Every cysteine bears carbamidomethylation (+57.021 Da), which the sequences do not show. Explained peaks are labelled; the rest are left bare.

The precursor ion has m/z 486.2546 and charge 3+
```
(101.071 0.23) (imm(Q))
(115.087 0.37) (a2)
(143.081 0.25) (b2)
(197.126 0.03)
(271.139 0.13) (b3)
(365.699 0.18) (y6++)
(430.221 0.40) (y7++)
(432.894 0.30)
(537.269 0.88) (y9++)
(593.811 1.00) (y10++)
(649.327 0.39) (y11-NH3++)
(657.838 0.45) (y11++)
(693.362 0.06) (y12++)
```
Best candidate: AAQLVDEAREQAR
Confidence in the match: 0.98
PTMs: none | Molecular formula: C59H101N21O22 | Monoisotopic mass: 1455.7430 Da | Precursor mass error: -0.7 ppm | Matched intensity: 93% | Bond coverage: 6 of 12 | Protein: ATP synthase subunit b (atpF, Q88BX0) | Residues: 83-95 | Species: Pseudomonas putida | Observed mass: 1455.742 Da | Residues the ladder does not order: V5-D6, A8-R13

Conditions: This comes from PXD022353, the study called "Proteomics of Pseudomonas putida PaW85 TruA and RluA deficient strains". The sample originates from Pseudomonas putida KT2440. The digestion used trypsin. Instrument | LTQ Orbitrap XL.